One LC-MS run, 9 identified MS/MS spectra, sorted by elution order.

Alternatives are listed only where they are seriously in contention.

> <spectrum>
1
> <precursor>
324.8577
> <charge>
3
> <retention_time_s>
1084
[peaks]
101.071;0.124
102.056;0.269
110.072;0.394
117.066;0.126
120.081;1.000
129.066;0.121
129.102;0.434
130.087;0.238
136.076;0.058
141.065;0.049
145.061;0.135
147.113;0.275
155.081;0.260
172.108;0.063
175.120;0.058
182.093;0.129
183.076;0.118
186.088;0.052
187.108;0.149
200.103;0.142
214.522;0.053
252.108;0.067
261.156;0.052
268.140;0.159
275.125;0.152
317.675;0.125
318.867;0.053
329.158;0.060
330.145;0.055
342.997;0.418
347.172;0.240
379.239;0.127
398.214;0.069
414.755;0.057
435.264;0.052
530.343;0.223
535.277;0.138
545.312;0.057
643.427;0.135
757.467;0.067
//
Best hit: SGANINRIK
Confidence: confident
Modifications: none | Calculated monoisotopic mass: 971.5512 Da | Precursor mass error: +0.0 ppm | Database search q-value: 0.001 | Protein match: Vigilin (Hdlbp, Q8VDJ3) | Observed mass: 971.551 Da
Peaks accounted for: 129.102 is y(1)-18, 147.113 is y(1), 130.087 is y(1)-17, 530.343 is y(4), 145.061 is b(2), 643.427 is y(5), 379.239 is y(6)^2, 117.066 is a(2), 757.467 is y(6), 414.755 is y(7)^2, 330.145 is b(4)

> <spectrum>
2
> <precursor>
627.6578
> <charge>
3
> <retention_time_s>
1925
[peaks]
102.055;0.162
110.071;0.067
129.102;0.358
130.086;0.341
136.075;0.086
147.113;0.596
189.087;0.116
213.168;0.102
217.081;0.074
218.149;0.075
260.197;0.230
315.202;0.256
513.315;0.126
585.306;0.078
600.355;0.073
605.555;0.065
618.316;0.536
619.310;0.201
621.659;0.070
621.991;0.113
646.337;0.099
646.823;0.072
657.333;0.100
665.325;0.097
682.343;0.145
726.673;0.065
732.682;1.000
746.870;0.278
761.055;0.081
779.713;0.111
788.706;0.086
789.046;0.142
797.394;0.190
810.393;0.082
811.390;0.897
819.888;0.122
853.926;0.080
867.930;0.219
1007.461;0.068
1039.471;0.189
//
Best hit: RNPANRLGSGPDGAEEIK
Confidence: fairly confident
Modifications: none | Calculated monoisotopic mass: 1879.9500 Da | Precursor mass error: +0.8 ppm | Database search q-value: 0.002 | Protein match: Ribosomal protein S6 kinase alpha-1 (Rps6ka1, P18653) | Observed mass: 1879.952 Da
Peaks accounted for: 811.390 is b(16)^2, 147.113 is y(1), 618.316 is b(12)^2, 129.102 is y(1)-18, 130.086 is y(1)-17, 746.870 is b(15)^2, 260.197 is y(2), 867.930 is b(17)^2, 797.394 is y(16)-17^2, 102.055 is E immonium, 682.343 is b(14)^2, 621.991 is prec-17^3, 646.337 is y(6), 853.926 is y(17)-18^2, 646.823 is b(13)^2, 621.659 is prec-18^3

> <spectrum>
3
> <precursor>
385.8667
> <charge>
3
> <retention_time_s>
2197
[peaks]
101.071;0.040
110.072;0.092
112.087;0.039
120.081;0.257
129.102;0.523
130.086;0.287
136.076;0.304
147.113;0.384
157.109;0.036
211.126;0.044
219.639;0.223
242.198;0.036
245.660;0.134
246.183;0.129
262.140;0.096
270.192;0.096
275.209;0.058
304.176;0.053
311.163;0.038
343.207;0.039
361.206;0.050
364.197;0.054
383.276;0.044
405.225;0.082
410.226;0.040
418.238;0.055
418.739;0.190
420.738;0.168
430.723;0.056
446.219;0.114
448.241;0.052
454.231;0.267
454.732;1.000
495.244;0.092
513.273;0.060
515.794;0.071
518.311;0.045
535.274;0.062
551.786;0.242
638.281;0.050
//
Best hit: FRTICSSVDK
Confidence: confident
Modifications: none | Calculated monoisotopic mass: 1154.5754 Da | Precursor mass error: +2.5 ppm | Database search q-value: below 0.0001 | Protein match: Histidine--tRNA ligase, cytoplasmic (Hars1, Q61035) | Observed mass: 1154.578 Da
Peaks accounted for: 129.102 is y(1)-18, 147.113 is y(1), 130.086 is y(1)-17, 120.081 is F immonium, 262.140 is y(2), 405.225 is b(3), 535.274 is y(5), 304.176 is b(2), 448.241 is y(4), 638.281 is y(6), 361.206 is y(3), 518.311 is b(4), 112.087 is R-17 immonium, 311.163 is b(5)^2

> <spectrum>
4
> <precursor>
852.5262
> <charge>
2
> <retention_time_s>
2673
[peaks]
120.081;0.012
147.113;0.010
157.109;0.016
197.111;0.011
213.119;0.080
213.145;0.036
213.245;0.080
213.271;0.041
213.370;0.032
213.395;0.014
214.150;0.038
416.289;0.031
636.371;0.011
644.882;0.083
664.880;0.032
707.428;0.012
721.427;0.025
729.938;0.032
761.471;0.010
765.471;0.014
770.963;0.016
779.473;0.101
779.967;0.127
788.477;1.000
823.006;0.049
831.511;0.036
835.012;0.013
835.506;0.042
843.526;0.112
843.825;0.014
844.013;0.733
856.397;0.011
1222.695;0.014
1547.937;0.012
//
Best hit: RVLIAAHGNSLRGIVK
Confidence: fairly confident
Modifications: none | Calculated monoisotopic mass: 1703.0319 Da | Precursor mass error: +3.5 ppm | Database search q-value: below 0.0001 | Observed mass: 1703.038 Da
Peaks accounted for: 844.013 is prec-17^2, 779.967 is b(15)^2 M+1, 843.526 is prec-18^2, 779.473 is b(15)^2, 644.882 is b(12)^2, 729.938 is b(14)^2, 664.880 is b(13)-17^2, 416.289 is y(4), 721.427 is b(14)-17^2, 770.963 is b(15)-17^2, 765.471 is y(15)-18^2, 1222.695 is y(12), 1547.937 is y(15), 636.371 is b(12)-17^2, 147.113 is y(1), 761.471 is b(7)

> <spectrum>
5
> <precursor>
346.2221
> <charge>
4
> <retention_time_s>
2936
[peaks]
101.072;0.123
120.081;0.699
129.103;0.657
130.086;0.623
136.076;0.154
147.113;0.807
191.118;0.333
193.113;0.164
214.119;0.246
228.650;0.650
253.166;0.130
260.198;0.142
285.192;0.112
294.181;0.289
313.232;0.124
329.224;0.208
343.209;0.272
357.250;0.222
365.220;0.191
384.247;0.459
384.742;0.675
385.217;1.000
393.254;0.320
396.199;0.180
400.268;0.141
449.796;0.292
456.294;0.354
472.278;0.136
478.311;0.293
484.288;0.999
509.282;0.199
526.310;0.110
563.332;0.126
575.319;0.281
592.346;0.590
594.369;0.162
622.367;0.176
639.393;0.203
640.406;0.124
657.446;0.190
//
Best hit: LRDVLQQRLIK
Confidence: confident
Modifications: none | Calculated monoisotopic mass: 1380.8565 Da | Precursor mass error: +2.0 ppm | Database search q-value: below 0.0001 | Protein match: Heat shock protein 75 kDa, mitochondrial (Trap1, Q9CQN1) | Observed mass: 1380.859 Da
Peaks accounted for: 385.217 is b(3), 484.288 is b(4), 147.113 is y(1), 384.742 is y(6)-17^2, 129.103 is y(1)-18, 130.086 is y(1)-17, 456.294 is a(4), 393.254 is y(6)^2, 449.796 is y(7)^2, 329.224 is y(5)^2, 657.446 is y(5), 193.113 is b(3)^2, 260.198 is y(2), 253.166 is b(2)-17, 101.072 is Q immonium, 526.310 is internal LQQR

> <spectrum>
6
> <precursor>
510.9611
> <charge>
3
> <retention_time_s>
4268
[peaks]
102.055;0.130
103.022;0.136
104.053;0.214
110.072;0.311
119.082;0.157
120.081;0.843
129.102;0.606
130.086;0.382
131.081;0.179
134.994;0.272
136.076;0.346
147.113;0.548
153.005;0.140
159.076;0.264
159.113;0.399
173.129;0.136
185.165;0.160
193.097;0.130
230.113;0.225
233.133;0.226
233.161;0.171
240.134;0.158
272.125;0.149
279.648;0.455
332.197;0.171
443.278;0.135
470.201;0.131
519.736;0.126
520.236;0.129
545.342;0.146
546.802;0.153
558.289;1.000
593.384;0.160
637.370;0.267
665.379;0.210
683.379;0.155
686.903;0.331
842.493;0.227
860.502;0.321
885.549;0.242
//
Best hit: GTVIRVFSIPEGQK
Confidence: fairly confident
Modifications: none | Calculated monoisotopic mass: 1529.8566 Da | Precursor mass error: +3.2 ppm | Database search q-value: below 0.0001 | Protein match: WD repeat domain phosphoinositide-interacting protein 2 (Wipi2, Q80W47) | Observed mass: 1529.861 Da
Peaks accounted for: 558.289 is y(5), 120.081 is F immonium, 129.102 is y(1)-18, 147.113 is y(1), 279.648 is y(5)^2, 130.086 is y(1)-17, 686.903 is y(12)^2, 860.502 is b(8), 637.370 is y(11)^2, 159.076 is b(2), 842.493 is b(8)-18, 131.081 is a(2), 332.197 is y(3), 240.134 is b(3)-18, 102.055 is E immonium

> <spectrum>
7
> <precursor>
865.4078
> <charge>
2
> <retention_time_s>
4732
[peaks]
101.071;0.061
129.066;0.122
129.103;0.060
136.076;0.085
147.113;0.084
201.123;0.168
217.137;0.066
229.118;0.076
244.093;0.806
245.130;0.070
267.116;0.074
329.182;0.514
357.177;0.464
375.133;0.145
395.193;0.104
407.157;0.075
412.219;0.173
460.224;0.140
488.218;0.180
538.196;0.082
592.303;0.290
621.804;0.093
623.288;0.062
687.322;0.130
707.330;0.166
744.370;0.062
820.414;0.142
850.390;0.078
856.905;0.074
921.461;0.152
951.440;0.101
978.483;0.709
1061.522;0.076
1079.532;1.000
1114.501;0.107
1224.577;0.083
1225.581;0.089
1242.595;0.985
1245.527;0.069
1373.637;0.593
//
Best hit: GADIMYTGTLDCWRK
Confidence: confident
Modifications: none | Calculated monoisotopic mass: 1728.7964 Da | Precursor mass error: +2.7 ppm | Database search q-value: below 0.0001 | Protein match: ADP/ATP translocase 1 (Slc25a4, P48962) | Observed mass: 1728.801 Da
Peaks accounted for: 1079.532 is y(9), 1242.595 is y(10), 244.093 is b(3), 978.483 is y(8), 1373.637 is y(11), 329.182 is a(4), 357.177 is b(4), 592.303 is y(4), 488.218 is b(5), 201.123 is internal DI-28, 707.330 is y(5), 921.461 is y(7), 820.414 is y(6), 460.224 is a(5), 687.322 is y(11)^2, 129.066 is b(2), 621.804 is y(10)^2, 1225.581 is y(10)-18 M+1, 136.076 is Y immonium, 147.113 is y(1), 1224.577 is y(10)-18, 229.118 is internal DI, 1061.522 is y(9)-18, 245.130 is internal IM, 217.137 is internal IM-28, 101.071 is a(2), 129.103 is y(1)-18

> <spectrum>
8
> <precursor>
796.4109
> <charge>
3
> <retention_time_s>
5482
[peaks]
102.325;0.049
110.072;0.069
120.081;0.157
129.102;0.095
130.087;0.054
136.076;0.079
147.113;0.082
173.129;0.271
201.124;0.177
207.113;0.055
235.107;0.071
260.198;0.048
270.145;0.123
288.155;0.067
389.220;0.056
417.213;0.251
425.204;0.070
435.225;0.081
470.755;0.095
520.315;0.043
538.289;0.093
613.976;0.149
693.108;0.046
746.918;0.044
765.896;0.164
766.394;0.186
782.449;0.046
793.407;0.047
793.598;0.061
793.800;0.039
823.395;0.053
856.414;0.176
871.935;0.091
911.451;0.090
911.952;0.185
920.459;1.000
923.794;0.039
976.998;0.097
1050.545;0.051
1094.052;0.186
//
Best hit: SISFIPPDGEFELMRYRTTK
Confidence: fairly confident
Modifications: none | Calculated monoisotopic mass: 2386.1991 Da | Precursor mass error: +4.9 ppm | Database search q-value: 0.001 | Protein match: AP-2 complex subunit mu (Ap2m1, P84091) | Observed mass: 2386.211 Da
Peaks accounted for: 920.459 is y(15)^2, 173.129 is a(2), 417.213 is b(4)-18, 766.394 is y(12)^2 M+1, 1094.052 is y(18)^2, 911.952 is y(15)-17^2, 201.124 is b(2), 765.896 is y(12)^2, 120.081 is F immonium, 270.145 is b(3)-18, 976.998 is y(16)^2, 129.102 is y(1)-18, 871.935 is y(14)^2, 911.451 is y(15)-18^2, 147.113 is y(1), 435.225 is b(4), 136.076 is Y immonium, 235.107 is internal SF, 288.155 is b(3), 207.113 is internal SF-28, 130.087 is y(1)-17, 823.395 is y(13)^2, 1050.545 is y(17)^2

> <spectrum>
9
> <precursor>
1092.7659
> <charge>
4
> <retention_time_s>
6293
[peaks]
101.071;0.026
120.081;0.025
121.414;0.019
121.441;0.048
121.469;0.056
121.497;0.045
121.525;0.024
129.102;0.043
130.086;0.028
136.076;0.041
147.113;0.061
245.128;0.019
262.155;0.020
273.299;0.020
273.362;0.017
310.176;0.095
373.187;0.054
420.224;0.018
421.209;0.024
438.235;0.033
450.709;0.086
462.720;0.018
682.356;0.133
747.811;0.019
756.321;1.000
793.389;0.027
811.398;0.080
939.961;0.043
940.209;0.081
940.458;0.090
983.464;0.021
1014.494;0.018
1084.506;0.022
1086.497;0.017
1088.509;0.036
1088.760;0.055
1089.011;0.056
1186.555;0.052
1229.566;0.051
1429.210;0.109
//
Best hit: GYFEDRRPSANCDPYAVTEAIVRTCLLNETGDEPFQYK
Confidence: fairly confident
Modifications: none | Calculated monoisotopic mass: 4367.0263 Da | Precursor mass error: +1.9 ppm | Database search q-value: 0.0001 | Observed mass: 4367.034 Da
Peaks accounted for: 756.321 is b(13)^2, 682.356 is y(5), 1429.210 is y(25)^2, 310.176 is y(2), 811.398 is y(6), 147.113 is y(1), 1089.011 is prec-17^4 M+2, 1088.760 is prec-17^4 M+1, 373.187 is internal PFQ, 1186.555 is b(32)^3, 1229.566 is b(33)^3, 129.102 is y(1)-18, 136.076 is Y immonium, 1088.509 is prec-17^4, 438.235 is y(3), 130.086 is y(1)-17, 793.389 is y(6)-18, 101.071 is Q immonium, 120.081 is F immonium, 421.209 is y(3)-17, 245.128 is internal PF, 747.811 is b(13)-17^2, 1014.494 is b(27)^3, 462.720 is b(7)^2, 420.224 is y(3)-18

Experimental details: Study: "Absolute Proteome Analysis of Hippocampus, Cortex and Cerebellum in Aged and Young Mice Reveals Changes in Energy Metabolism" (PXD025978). This sample is of Mus musculus origin. Experimental condition: strain: C57BL/10J; extract: SDS lysate, MED FASP LysC and trypsin digest. Protease for the digest: trypsin. The instrument in this experiment was Q Exactive HF; ions were fragmented by HCD.